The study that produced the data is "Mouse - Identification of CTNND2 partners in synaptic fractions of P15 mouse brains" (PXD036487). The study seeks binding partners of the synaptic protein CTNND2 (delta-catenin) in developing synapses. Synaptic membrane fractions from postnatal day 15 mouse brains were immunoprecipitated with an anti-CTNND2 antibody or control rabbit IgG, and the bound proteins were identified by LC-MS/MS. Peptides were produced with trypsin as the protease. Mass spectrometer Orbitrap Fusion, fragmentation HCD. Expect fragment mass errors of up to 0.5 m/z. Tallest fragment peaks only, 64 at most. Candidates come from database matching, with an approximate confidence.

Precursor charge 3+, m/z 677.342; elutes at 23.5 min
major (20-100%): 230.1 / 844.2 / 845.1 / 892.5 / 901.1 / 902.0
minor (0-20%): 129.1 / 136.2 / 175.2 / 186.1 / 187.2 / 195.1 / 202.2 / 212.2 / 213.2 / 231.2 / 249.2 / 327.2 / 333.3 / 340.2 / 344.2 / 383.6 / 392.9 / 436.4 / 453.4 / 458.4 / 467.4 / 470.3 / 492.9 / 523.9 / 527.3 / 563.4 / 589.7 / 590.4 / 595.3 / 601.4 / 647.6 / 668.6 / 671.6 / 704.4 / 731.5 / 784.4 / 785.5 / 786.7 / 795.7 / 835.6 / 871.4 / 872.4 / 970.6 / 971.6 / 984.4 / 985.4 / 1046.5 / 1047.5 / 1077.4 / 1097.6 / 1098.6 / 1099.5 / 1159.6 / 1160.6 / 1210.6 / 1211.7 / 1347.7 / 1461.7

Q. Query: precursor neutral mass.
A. Mass (neutral) 2029.004 Da, computed as (m/z − 1.00728) × 3.

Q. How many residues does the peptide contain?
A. Residues: 18.

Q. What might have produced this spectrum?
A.
- TQNPQNHLLLSQEGHSAR, very strong

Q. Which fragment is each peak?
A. {"y1": 175.2, "a2": 202.2, "b2-H2O": 212.2, "b2": 230.1, "b3-NH3": 327.2, "y3": 333.3, "b3": 344.2, "y8++": 436.4, "b8++": 467.4, "y4": 470.3, "y9++": 492.9, "b9++": 523.9, "y5": 527.3, "y15+++": 563.4, "y16+++": 601.4, "precursor-H2O+++": 671.6, "y13++": 731.5, "y7": 784.4, "y14++": 795.7, "y15++": 844.2, "y8": 871.4, "y8 isotope": 872.4, "y16++": 901.1, "y9": 984.4, "y9 isotope": 985.4, "b9": 1046.5, "b9 isotope": 1047.5, "y10": 1097.6, "y10 isotope": 1098.6, "b10": 1159.6, "b10 isotope": 1160.6, "y11": 1210.6, "y11 isotope": 1211.7, "y12": 1347.7, "y13": 1461.7}

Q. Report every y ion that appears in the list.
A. y1, y3, y4, y5, y7, y8, y9, y10, y11, y12, y13, y14, y15 and y16.

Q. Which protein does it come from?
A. A-kinase anchor protein 10, mitochondrial (Akap10, O88845), residues 229 to 246.

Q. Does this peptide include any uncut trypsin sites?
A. None present.

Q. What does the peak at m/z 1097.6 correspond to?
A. The m/z 1097.6 peak is y10, meaning the last 10 residues (LLSQEGHSAR), charge 1+.